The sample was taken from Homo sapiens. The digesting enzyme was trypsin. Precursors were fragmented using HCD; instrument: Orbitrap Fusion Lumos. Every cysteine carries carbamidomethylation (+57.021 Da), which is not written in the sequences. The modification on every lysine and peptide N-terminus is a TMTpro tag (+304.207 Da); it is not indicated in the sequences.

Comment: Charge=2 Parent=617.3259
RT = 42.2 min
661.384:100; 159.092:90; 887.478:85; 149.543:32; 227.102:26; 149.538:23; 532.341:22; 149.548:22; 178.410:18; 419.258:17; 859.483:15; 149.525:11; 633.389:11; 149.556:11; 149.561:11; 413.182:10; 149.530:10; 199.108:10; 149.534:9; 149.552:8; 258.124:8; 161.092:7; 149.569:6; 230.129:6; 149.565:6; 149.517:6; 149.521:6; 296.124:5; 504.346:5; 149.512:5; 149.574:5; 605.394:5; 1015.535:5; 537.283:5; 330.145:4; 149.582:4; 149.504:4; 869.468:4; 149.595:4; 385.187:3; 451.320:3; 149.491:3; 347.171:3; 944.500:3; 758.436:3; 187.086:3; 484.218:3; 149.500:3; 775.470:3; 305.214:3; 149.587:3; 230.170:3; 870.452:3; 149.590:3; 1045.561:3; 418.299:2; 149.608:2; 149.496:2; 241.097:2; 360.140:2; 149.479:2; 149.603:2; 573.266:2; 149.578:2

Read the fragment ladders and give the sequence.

With a charge of 2+, the precursor at m/z 617.3259 amounts to 1232.637 Da as a neutral molecule.

We read the y series from the C-terminus, starting from water plus a proton (19.018):
y2 161.092: +142.074 = a gap consistent with A + A
y3 347.171: +186.079 = W
y5 573.266: +226.095 = possibly E + P (order not shown)
Subtracting the last y ion from MH+: 660.38 = an open gap

b series, N-terminal end first, starting from the mass of a proton (1.007):
b1 419.258: +418.251 = N with the terminal +304.21
b2 532.341: +113.083 = L/I
b3 661.384: +129.043 = E
b4 758.436: +97.052 = P
b5 887.478: +129.042 = E
From the final b ion to the full peptide (MH+, water subtracted): 328.16 = an open gap

What the steps support is NLEPEW<gap 142.074>; they leave the rest open. L stands for leucine or isoleucine, which have the same mass.

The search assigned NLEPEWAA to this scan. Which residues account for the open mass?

The gap of 142.074 is AA, calculated 142.074.
Whole peptide: calculated 1232.636 Da, measured 1232.637.

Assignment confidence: 99%
Fragment annotation: imm(W) at 159.092; y2 at 161.092; EP-CO internal at 199.108; EP internal at 227.102; WA-CO internal at 230.129; WA internal at 258.124; cleaved tag at 305.214; y3 at 347.171; PEW internal at 413.182; b1 at 419.258; PEWA internal at 484.218; a2 at 504.346; b2 at 532.341; y5 at 573.266; a3 at 633.389; b3 at 661.384; b4 at 758.436; a5 at 859.483; b5-H2O at 869.468; b5-NH3 at 870.452; b5 at 887.478